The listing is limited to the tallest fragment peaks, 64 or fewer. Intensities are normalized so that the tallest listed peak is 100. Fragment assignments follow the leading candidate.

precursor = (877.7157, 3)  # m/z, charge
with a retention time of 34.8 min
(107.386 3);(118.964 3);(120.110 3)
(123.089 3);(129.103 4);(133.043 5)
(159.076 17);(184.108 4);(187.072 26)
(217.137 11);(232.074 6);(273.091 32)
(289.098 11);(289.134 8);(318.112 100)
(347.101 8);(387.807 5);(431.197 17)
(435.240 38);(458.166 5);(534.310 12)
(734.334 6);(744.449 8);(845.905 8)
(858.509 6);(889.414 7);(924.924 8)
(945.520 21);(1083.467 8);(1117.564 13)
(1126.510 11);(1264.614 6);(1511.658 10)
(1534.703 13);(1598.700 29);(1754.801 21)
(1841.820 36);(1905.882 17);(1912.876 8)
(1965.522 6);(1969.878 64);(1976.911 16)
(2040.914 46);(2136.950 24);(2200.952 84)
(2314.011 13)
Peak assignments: 129.103 = y1-H2O; 133.043 = Imm-C(cam); 159.076 = a2; 187.072 = b2; 232.074 = internal C(+57.02)A; 289.098 = internal C(+57.02)AG; 289.134 = internal C(+57.02)K; 318.112 = b3; 431.197 = b4; 435.240 = y3; 534.310 = y4; 744.449 = y6; 945.520 = y9; 1117.564 = y11; 1264.614 = y12; 1511.658 = y14; 1534.703 = y15-CH4SO; 1598.700 = y15; 1754.801 = y17; 1841.820 = y18; 1905.882 = y20-CH4SO; 1912.876 = y19; 1969.878 = y20; 1976.911 = y21-CH4SO; 2040.914 = y21; 2136.950 = y22-CH4SO; 2200.952 = y22; 2314.011 = y23
Candidate: DAMIC(+57.02)AGASGVSSC(+57.02)M(+15.99)GDSGGPLVC(+57.02)KK
Certainty: firm
PTMs: carbamidomethylation on C5, carbamidomethylation on C14, oxidation on M15 and carbamidomethylation on C24
Elemental formula: C103H175N31O39S5
Monoisotopic mass: 2630.1267 Da
Error: -0.5 ppm
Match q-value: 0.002
Observed mass: 2630.125 Da
Order taken from the database: D1-A2, G10-V11, S13-C14, G16-D17, S18-G20, P21-L22, C24-K26

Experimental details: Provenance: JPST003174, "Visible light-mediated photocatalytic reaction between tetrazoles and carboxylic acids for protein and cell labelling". The peptides result from digestion with trypsin. Fragmentation: HCD.